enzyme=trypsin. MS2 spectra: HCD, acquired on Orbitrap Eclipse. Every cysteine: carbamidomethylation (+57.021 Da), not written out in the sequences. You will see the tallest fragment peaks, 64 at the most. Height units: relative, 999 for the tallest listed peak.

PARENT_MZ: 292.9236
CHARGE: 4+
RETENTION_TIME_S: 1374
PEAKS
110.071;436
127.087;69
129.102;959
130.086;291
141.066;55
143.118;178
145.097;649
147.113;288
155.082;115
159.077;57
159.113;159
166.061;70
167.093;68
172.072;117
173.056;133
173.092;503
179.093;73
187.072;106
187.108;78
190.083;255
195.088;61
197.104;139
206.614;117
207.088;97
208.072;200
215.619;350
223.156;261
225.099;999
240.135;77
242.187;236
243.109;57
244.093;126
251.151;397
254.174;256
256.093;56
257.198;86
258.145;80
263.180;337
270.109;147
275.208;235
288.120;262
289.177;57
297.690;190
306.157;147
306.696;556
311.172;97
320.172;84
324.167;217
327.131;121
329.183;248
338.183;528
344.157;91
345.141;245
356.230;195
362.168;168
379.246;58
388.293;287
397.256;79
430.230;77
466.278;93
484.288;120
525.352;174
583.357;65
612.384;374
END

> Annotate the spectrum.
110.071 -> H immonium, 129.102 -> y1-18, 130.086 -> y1-17, 145.097 -> a2, 147.113 -> y1, 155.082 -> b2-18, 173.092 -> b2, 244.093 -> ADG internal, 257.198 -> y2-18, 263.180 -> y4^2+, 270.109 -> b3-18, 275.208 -> y2, 288.120 -> b3, 297.690 -> y5-18^2+, 306.157 -> VSH-18 internal, 306.696 -> y5^2+, 320.172 -> SHL-18 internal, 324.167 -> VSH internal, 327.131 -> b4-18, 338.183 -> SHL internal, 345.141 -> b4, 356.230 -> y6^2+, 379.246 -> HLK internal, 388.293 -> y3, 466.278 -> SHLK internal, 525.352 -> y4, 612.384 -> y5

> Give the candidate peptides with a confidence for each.
1. TADGIVSHLKK (prob. 0.99)

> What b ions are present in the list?
b2, b3 and b4.

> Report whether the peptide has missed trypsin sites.
1 skipped, after K10.

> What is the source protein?
Protein disulfide-isomerase (Pdia3, Q91Z81), residues 120 to 130 (not unique: other genes encoding it, 2).